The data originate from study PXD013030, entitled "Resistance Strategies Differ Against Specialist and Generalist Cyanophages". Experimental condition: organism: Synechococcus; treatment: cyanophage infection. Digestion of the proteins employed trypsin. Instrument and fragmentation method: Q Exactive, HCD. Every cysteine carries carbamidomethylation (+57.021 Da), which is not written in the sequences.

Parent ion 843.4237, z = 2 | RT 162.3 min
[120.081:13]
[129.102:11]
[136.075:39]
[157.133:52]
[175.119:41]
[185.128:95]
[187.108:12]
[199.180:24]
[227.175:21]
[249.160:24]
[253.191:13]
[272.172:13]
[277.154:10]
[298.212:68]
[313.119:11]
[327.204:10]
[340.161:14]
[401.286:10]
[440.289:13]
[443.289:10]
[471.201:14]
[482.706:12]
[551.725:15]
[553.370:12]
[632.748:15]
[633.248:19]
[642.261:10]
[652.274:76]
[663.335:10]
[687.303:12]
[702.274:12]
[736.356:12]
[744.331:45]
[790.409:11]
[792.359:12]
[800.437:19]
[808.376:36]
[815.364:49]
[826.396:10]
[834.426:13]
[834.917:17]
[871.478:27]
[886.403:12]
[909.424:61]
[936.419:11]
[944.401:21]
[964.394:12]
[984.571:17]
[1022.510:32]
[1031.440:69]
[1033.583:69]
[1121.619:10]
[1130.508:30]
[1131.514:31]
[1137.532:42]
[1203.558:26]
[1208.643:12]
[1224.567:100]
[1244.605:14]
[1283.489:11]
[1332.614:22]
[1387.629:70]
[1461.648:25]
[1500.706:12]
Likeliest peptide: DSQFSHLAWIQTPR
Reliability: secure, 99%
PTMs: none; Chemical formula: C76H112N22O22; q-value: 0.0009; Observed mass: 1684.833 Da; Specificity: one end was not made by the enzyme
Peak identities: 175.119 y1, 272.172 y2, 800.437 y6, 871.478 y7, 984.571 y8, 1121.619 y9, 1208.643 y10, 702.274 b6, 815.364 b7, 886.403 b8, 313.119 b3-H2O, 834.426 precursor-H2O^2, 834.917 precursor-NH3^2, 120.081 imm(F)